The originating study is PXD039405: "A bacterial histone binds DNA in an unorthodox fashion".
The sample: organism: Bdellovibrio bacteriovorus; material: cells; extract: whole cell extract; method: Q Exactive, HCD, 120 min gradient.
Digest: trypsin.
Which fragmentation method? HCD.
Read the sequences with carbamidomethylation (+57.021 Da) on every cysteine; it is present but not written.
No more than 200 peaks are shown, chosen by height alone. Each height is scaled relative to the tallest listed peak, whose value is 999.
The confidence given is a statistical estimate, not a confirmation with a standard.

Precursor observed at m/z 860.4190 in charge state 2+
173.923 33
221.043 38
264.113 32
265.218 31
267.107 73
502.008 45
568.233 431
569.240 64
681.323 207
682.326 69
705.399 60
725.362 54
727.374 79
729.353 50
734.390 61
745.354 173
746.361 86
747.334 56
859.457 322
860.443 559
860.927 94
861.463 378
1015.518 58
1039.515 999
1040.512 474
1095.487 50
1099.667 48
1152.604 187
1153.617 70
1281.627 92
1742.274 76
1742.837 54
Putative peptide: ATEHEIPAEQPGTSPR [60%]
Fragment annotation: 267.107 (int(EH)); 568.233 (b5); 569.240 (b5 M+1); 681.323 (b6); 682.326 (b6 M+1); 725.362 (y7-NH3); 1039.515 (y10); 1040.512 (y10 M+1); 1152.604 (y11); 1153.617 (y11 M+1); 1281.627 (y12)